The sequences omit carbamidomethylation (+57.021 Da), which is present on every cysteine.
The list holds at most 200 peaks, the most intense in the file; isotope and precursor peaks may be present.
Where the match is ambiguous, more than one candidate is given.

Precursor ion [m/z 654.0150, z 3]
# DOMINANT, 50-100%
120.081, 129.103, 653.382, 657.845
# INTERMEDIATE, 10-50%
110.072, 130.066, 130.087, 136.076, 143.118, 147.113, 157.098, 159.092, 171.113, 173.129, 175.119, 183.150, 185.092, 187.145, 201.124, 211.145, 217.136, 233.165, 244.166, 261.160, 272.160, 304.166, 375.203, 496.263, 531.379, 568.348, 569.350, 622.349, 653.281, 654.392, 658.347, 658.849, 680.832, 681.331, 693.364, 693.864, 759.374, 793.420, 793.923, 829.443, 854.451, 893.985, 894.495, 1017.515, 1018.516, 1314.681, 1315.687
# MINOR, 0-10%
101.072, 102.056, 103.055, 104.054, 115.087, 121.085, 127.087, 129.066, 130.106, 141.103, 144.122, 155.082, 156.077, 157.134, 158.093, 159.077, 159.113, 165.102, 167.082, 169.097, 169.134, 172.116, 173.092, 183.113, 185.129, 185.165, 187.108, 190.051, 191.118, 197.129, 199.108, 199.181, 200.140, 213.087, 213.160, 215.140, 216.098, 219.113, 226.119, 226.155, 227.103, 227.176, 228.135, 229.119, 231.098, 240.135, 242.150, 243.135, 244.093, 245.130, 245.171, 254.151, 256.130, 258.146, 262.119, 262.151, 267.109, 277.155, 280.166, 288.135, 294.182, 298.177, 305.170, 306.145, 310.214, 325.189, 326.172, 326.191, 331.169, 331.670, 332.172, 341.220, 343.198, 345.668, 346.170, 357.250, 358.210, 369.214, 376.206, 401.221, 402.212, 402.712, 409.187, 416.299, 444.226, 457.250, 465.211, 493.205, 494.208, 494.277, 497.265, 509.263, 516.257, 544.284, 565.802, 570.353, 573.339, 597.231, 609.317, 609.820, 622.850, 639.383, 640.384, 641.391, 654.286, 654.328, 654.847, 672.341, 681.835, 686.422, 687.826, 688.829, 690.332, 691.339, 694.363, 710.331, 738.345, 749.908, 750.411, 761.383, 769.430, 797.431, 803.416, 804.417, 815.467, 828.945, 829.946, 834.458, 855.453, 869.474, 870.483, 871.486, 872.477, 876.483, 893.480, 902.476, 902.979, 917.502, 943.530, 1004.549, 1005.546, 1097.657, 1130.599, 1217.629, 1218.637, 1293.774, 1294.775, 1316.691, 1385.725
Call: (carb)-IFASIAPSIYGHEDIKR (very strong)
Mods: carbamylation on the N-terminus
Calculated mass: 1959.0214 Da
Error: +0.9 ppm
Bond coverage: 13 of 16
Species: Homo sapiens
Fragment matches:
| m/z | ion |
|---|---|
| 120.08 | imm F |
| 129.10 | a1 |
| 657.85 | y11++ |
| 658.35 | y11++ isotope |
| 157.10 | b1 |
| 693.36 | y12++ |
| 136.08 | imm Y |
| 304.17 | b2 |
| 175.12 | y1 |
| 1314.68 | y11 |
| 1017.52 | y8 |
| 110.07 | imm H |
| 693.86 | y12++ isotope |
| 173.13 | int SI-CO |
| 1315.69 | y11 isotope |
| 201.12 | int SI |
| 854.45 | y7 |
| 793.42 | y14++ |
| 375.20 | b3 |
| 658.85 | y11++ 2nd isotope |
| 793.92 | y14++ isotope |
| 1018.52 | y8 isotope |
| 272.16 | int ASI |
| 185.09 | int PS |
| 829.44 | y15++ isotope |
| 102.06 | imm E |
| 254.15 | int ASI-H2O |
| 288.14 | int FAS-H2O |
| 219.11 | int FA |
| 855.45 | y7 isotope |
| 121.09 | imm F isotope |
| 694.36 | y12++ 2nd isotope |
| 444.23 | b4-H2O |
| 609.32 | y10++ |
| 902.98 | y16++ isotope |
| 828.95 | y15++ |
| 902.48 | y16++ |
| 1217.63 | y10 |
| 141.10 | int AP-CO |
| 609.82 | y10++ isotope |
| 1316.69 | y11 2nd isotope |
| 1218.64 | y10 isotope |
| 565.80 | y9++ |
| 306.15 | int FAS |
| 749.91 | y13++ |
| 229.12 | int DI |
| 169.10 | int AP |
| 157.13 | int IA-CO |
| 509.26 | y8++ |
| 829.95 | y15++ 2nd isotope |
| 797.43 | y6 |
| 200.14 | y3-NH3++ |
| 298.18 | int PSI |
| 267.11 | int HE |
| 750.41 | y13++ isotope |
| 167.08 | int PS-H2O |
| 277.16 | int IY |
| 416.30 | y3 |
| 185.13 | int IA |
| 130.11 | a1 isotope |
| 1385.73 | y12 |
| 191.12 | int FA-CO |
| 305.17 | b2 isotope |
| 256.13 | int APS |
| 280.17 | int PSI-H2O |
| 376.21 | b3 isotope |
| 159.08 | int AS |
| 343.20 | int ASIA |
| 183.11 | int SI-H2O |
| 1130.60 | y9 |
| 158.09 | y1-NH3 |
| 369.21 | int SIAP |
| 943.53 | b9 |

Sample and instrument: This sample is of Homo sapiens origin. Sample details: material: bladder tissue; method: LC-MS/MS, Q Exactive HF. The digest was prepared with trypsin. Ion dissociation was performed by HCD.